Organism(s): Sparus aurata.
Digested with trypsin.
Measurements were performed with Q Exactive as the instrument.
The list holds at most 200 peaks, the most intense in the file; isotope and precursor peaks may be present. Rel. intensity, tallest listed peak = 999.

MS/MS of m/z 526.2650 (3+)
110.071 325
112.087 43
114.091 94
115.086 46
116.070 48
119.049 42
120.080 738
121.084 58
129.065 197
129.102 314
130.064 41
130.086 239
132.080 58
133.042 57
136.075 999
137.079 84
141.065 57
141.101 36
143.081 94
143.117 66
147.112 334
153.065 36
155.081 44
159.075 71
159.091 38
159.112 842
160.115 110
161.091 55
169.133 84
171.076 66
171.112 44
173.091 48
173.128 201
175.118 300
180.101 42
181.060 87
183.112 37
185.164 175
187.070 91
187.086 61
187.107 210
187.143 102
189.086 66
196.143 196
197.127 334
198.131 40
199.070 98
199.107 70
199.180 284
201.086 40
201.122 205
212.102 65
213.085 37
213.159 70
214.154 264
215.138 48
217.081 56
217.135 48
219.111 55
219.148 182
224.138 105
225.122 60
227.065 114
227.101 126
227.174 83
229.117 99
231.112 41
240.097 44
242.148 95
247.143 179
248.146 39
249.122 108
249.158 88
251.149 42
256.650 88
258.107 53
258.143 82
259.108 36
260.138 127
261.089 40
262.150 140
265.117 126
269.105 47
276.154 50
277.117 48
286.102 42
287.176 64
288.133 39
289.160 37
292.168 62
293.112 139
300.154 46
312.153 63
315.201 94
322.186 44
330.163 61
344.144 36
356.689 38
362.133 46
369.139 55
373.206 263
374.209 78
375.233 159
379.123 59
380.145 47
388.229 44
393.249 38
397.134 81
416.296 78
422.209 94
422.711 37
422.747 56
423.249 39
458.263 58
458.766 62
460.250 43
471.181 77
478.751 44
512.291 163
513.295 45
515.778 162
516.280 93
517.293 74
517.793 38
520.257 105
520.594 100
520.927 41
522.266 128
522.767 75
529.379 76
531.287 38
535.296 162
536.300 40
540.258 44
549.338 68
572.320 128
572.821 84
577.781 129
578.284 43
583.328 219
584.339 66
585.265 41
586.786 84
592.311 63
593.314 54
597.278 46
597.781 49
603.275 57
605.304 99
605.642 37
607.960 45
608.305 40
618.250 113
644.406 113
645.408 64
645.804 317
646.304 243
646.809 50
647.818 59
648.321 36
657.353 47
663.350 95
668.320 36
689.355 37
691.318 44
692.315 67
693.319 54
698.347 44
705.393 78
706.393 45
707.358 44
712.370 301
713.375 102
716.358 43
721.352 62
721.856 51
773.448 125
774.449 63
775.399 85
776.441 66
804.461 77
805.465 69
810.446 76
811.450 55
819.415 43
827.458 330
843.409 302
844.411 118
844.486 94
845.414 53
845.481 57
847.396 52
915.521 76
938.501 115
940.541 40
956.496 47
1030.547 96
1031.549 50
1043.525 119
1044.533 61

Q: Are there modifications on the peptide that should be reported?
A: No modification to report.

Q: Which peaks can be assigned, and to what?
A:
| m/z | ion |
|---|---|
| 175.118 | y(1) +R |
| 262.150 | y(2) +S |
| 375.233 | y(3) +L |
| 512.291 | y(4) +H |
| 256.650 | y(4)^2 |
| 583.328 | y(5) +A |
| 292.168 | y(5)^2 |
| 712.370 | y(6) +E |
| 356.689 | y(6)^2 |
| 843.409 | y(7) +M |
| 422.209 | y(7)^2 |
| 956.496 | y(8) +L |
| 478.751 | y(8)^2 |
| 1043.525 | y(9) +S |
| 522.266 | y(9)^2 |
| 586.786 | y(10)^2 +E |
| 668.320 | y(11)^2 +Y |
| 242.148 | b(2) +QL |
| 577.781 | y(10)-H2O^2 |
| 224.138 | b(2)-H2O |
| 225.122 | b(2)-NH3 |
| 603.275 | b(5)-H2O |
| 716.358 | b(6)-H2O |
| 847.396 | b(7)-H2O |
| 214.154 | a(2) |
| 520.257 | p-H2O^3 |
| 312.153 | ESL-H2O internal |
| 322.186 | AHL internal |
| 330.163 | ESL internal |
| 362.133 | YES-H2O internal |
| 380.145 | YES internal |
| 110.071 | H immonium |
| 112.087 | R-NH3 immonium |
| 136.075 | Y immonium |
| 137.079 | Y immonium M+1 |
| 422.711 | y(7)^2 M+1 |
| 513.295 | y(4) M+1 |
| 520.594 | p-H2O^3 M+1 |
| 520.927 | p-H2O^3 M+2 |
| 522.767 | y(9)^2 M+1 |
| 578.284 | y(10)-H2O^2 M+1 |
| 713.375 | y(6) M+1 |
| 844.411 | y(7) M+1 |
| 845.414 | y(7) M+2 |
| 1044.533 | y(9) M+1 |

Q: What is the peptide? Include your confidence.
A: QLYESLMEAHLSR
Certainty: 0.99
Probable co-eluting peptide: EFLQFVNR (2+), giving b(2) 277.117, y(2) 289.160, y(3) 388.229, y(4) 535.296, y(5) 663.350, y(6) 776.441